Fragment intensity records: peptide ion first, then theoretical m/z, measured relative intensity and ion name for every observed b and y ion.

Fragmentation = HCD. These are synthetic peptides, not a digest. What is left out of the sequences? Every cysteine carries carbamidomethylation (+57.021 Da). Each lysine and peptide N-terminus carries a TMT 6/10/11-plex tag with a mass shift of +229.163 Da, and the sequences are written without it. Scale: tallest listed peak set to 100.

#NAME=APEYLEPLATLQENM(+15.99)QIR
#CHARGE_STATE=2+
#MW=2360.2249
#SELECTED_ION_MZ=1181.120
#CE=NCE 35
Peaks
[175.119,16] y_1
[288.203,2] y_2
[301.207,100] b_1
[398.260,5] b_2
[416.262,7] y_3
[527.303,38] b_3
[677.340,5] y_5
[690.366,42] b_4
[715.377,1] y_12²⁺
[803.450,40] b_5
[932.493,75] b_6
[934.441,3] y_7
[1029.545,6] b_7
[1031.020,1] y_17²⁺
[1047.525,3] y_8
[1142.630,11] b_8
[1213.667,11] b_9
[1219.610,5] y_10
[1314.714,8] b_10
[1427.798,5] b_11
[1429.747,23] y_12
[1555.857,2] b_12
[1558.789,6] y_13
[1671.873,3] y_14
[1684.900,3] b_13
[1798.943,2] b_14
[1834.937,2] y_15
//

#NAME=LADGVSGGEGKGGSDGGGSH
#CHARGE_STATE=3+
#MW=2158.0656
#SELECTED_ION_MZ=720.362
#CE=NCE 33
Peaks
[156.077,100] y_1
[243.109,20] y_2
[300.130,8] y_3
[343.254,15] b_1
[357.152,8] y_4
[414.173,47] y_5
[414.291,10] b_2
[529.200,14] y_6
[529.318,46] b_3
[544.270,2] y_10²⁺
[572.781,13] y_11²⁺
[586.340,15] b_4
[616.232,4] y_7
[637.302,3] y_12²⁺
[665.813,5] y_13²⁺
[673.254,4] y_8
[685.408,14] b_5
[694.324,8] y_14²⁺
[715.406,18] b_11²⁺
[730.275,7] y_9
[737.840,10] y_15²⁺
[743.917,6] b_12²⁺
[772.440,18] b_6
[815.944,23] b_14²⁺
[829.462,5] b_7
[873.457,69] b_15²⁺
[886.483,6] b_8
[901.968,9] b_16²⁺
[908.917,4] y_19²⁺
[930.479,6] b_17²⁺
[958.989,16] b_18²⁺
[1002.505,33] b_19²⁺
[1015.526,9] b_9
[1072.547,2] b_10
[1144.554,3] y_11
//

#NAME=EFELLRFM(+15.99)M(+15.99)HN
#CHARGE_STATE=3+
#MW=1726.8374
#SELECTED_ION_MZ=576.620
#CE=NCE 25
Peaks
[133.061,100] y_1
[270.120,44] y_2
[359.213,6] b_1
[417.155,6] y_3
[506.281,6] b_2
[509.300,38] b_6²⁺
[547.268,81] y_8²⁺
[582.834,12] b_7²⁺
[635.324,50] b_3
[656.352,44] b_8²⁺
[685.323,6] y_10²⁺
[711.259,12] y_5
[729.870,50] b_9²⁺
[748.408,25] b_4
[798.399,94] b_10²⁺
//

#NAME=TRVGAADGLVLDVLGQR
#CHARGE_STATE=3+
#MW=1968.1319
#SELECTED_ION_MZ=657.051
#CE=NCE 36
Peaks
[175.119,16] y_1
[244.163,4] b_2²⁺
[303.178,2] y_2
[322.208,1] b_4²⁺
[357.727,2] b_5²⁺
[360.199,13] y_3
[393.245,4] b_6²⁺
[450.759,100] b_7²⁺
[473.283,17] y_4
[479.269,27] b_8²⁺
[535.322,4] y_10²⁺
[535.811,52] b_9²⁺
[572.352,57] y_5
[585.346,47] b_10²⁺
[641.888,13] b_11²⁺
[687.378,45] y_6
[699.401,92] b_12²⁺
[748.935,17] b_13²⁺
[785.483,2] b_6
[800.462,58] y_7
[805.477,5] b_14²⁺
[833.988,4] b_15²⁺
[898.017,4] b_16²⁺
[899.531,28] y_8
[900.510,17] b_7
[957.531,13] b_8
[1012.615,4] y_9
[1069.636,41] y_10
[1070.616,35] b_9
[1169.684,8] b_10
[1184.663,4] y_11
[1255.700,2] y_12
[1383.759,1] y_14
[1397.795,4] b_12
[1482.828,1] y_15
//

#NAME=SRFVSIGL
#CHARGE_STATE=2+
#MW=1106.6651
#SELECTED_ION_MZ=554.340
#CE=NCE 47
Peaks
[132.102,100] y_1
[189.123,73] y_2
[317.202,39] b_1
[360.224,27] b_4²⁺
[389.239,15] y_4
[403.740,76] b_5²⁺
[460.282,9] b_6²⁺
[473.303,36] b_2
[488.793,12] b_7²⁺
[620.372,18] b_3
[719.440,15] b_4
[791.477,6] y_7
[806.472,39] b_5
//

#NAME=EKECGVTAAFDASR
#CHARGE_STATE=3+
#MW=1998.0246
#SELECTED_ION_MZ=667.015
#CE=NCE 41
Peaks
[175.119,47] y_1
[262.151,7] y_2
[298.145,2] y_5²⁺
[333.188,100] y_3
[358.739,4] b_2²⁺
[359.213,16] b_1
[423.260,11] b_3²⁺
[448.215,9] y_4
[503.276,18] b_4²⁺
[531.786,48] b_5²⁺
[581.321,39] b_6²⁺
[595.283,9] y_5
[631.844,49] b_7²⁺
[666.321,15] y_6
[667.363,84] b_8²⁺
[702.881,37] b_9²⁺
[716.471,1] b_2
[737.358,14] y_7
[776.416,4] b_10²⁺
[820.917,11] y_13²⁺
[833.929,27] b_11²⁺
[838.405,25] y_8
[912.964,9] b_13²⁺
[937.474,6] y_9
[994.495,10] y_10
[1062.565,7] b_5
[1154.526,13] y_11
[1161.634,5] b_6
[1283.568,7] y_12
//

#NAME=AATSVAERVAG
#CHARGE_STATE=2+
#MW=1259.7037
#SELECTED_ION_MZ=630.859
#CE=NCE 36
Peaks
[147.076,14] y_2
[246.145,7] y_3
[301.207,65] b_1
[372.244,38] b_2
[402.246,52] y_4
[473.292,18] b_3
[508.290,100] b_8²⁺
[531.289,5] y_5
[557.825,18] b_9²⁺
[560.324,33] b_4
[593.343,29] b_10²⁺
[659.393,52] b_5
[701.394,6] y_7
[730.430,35] b_6
[788.426,12] y_8
[859.472,21] b_7
[889.474,17] y_9
[960.511,28] y_10
//

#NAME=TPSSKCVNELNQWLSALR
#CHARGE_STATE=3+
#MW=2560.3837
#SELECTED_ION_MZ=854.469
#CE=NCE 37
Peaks
[175.119,52] y_1
[288.203,8] y_2
[331.218,100] b_1
[359.240,11] y_3
[446.272,23] y_4
[480.300,10] b_5²⁺
[515.303,5] b_3
[559.356,17] y_5
[560.315,27] b_6²⁺
[602.335,4] b_4
[609.849,20] b_7²⁺
[666.871,25] b_8²⁺
[731.392,50] b_9²⁺
[745.436,21] y_6
[787.934,24] b_10²⁺
[844.956,25] b_11²⁺
[873.494,13] y_7
[908.985,40] b_12²⁺
[959.593,3] b_5
[980.535,8] y_14²⁺
[987.537,24] y_8
[1002.025,8] b_13²⁺
[1024.051,8] y_15²⁺
[1058.567,4] b_14²⁺
[1067.568,5] y_16²⁺
[1100.621,18] y_9
[1102.083,4] b_15²⁺
[1116.094,59] y_17²⁺
[1194.143,9] b_17²⁺
[1229.664,8] y_10
[1343.707,12] y_11
[1442.775,3] y_12
[1602.806,4] y_13
//

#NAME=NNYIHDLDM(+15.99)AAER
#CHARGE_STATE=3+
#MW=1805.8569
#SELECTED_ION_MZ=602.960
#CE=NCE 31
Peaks
[175.119,20] y_1
[304.162,2] y_2
[344.213,4] b_1
[375.199,6] y_3
[436.235,38] b_5²⁺
[446.236,11] y_4
[458.256,56] b_2
[493.748,100] b_6²⁺
[537.238,39] y_9²⁺
[550.290,15] b_7²⁺
[593.271,9] y_5
[607.804,33] b_8²⁺
[621.319,91] b_3
[681.321,7] b_9²⁺
[708.298,17] y_6
[716.840,5] b_10²⁺
[734.403,84] b_4
[752.359,3] b_11²⁺
[816.880,2] b_12²⁺
[821.382,14] y_7
[871.462,2] b_5
[936.409,24] y_8
[986.489,2] b_6
[1073.468,11] y_9
//

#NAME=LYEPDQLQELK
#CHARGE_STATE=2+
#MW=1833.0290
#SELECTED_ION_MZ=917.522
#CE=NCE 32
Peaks
[343.254,56] b_1
[376.276,43] y_1
[489.360,33] y_2
[506.318,42] b_2
[600.345,5] y_8²⁺
[618.402,20] y_3
[635.360,100] b_3
[732.413,3] b_4
[746.461,24] y_4
[847.440,47] b_5
[859.545,15] y_5
[975.498,17] b_6
[987.604,36] y_6
[1088.583,15] b_7
[1102.631,6] y_7
[1199.683,88] y_8
[1216.641,10] b_8
[1328.726,18] y_9
[1345.684,19] b_9
[1458.768,11] b_10
[1491.789,29] y_10
//

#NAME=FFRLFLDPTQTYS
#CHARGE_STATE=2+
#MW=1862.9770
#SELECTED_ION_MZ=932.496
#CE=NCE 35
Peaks
[269.113,4] y_2
[377.239,2] b_1
[527.326,2] b_6²⁺
[584.839,100] b_7²⁺
[633.366,2] b_8²⁺
[680.408,2] b_3
[683.890,4] b_9²⁺
[696.320,2] y_6
[747.919,13] b_10²⁺
[798.443,7] b_11²⁺
[879.974,1] b_12²⁺
[940.561,2] b_5
[1053.645,2] b_6
[1168.672,18] b_7
[1366.772,1] b_9
//